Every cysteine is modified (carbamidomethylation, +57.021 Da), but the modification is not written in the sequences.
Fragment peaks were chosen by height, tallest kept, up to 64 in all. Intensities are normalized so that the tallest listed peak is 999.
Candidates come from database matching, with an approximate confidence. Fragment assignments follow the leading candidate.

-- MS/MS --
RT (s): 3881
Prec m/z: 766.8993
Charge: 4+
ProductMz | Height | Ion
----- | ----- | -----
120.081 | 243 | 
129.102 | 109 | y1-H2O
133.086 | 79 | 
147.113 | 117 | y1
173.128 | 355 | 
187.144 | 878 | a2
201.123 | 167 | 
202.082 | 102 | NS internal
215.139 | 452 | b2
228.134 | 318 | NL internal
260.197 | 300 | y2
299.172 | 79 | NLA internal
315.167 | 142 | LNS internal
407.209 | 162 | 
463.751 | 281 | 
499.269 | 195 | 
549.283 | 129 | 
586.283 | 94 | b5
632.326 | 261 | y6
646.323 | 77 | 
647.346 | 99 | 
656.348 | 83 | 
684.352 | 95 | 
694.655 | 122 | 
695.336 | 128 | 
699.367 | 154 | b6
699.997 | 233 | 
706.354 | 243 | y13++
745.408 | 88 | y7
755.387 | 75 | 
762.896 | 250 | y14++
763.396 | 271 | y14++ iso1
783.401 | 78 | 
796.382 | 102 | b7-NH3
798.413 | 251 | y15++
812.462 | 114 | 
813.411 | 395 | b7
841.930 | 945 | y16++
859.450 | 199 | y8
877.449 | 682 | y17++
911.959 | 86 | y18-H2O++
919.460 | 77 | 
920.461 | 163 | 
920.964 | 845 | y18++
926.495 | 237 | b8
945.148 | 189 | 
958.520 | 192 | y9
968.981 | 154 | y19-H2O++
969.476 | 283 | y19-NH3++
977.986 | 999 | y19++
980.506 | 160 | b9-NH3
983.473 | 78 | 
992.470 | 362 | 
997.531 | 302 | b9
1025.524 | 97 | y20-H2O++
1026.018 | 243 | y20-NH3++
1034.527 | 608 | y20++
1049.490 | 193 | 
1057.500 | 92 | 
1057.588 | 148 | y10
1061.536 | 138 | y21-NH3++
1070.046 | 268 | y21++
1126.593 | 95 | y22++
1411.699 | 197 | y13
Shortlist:
1. TIQENLNLALNSASAIGCHVVNIGAEDLK | near certain, 99%
Theoretical neutral mass: 3063.5659 Da | Mass error: +0.7 ppm | Matched intensity: 75% | Protein: Plastin-2 (LCP1, P13796) | Species: Homo sapiens | Precursor neutral mass: 3063.568 Da | Termini: one end was not made by the enzyme | Stretches of unproven order: T1-I2, Q3-N5, G17-H19, G24-D27

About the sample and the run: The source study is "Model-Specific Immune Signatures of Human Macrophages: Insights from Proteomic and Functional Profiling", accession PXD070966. The sample was taken from Homo sapiens. Conditions of this sample: material: PBMC-derived macrophages; treatment: untreated; time: 48 h; medium: RPMI-1640 with 5% human serum and M-CSF. Enzymatic digestion was performed using trypsin. Setup: Orbitrap Exploris 480, HCD.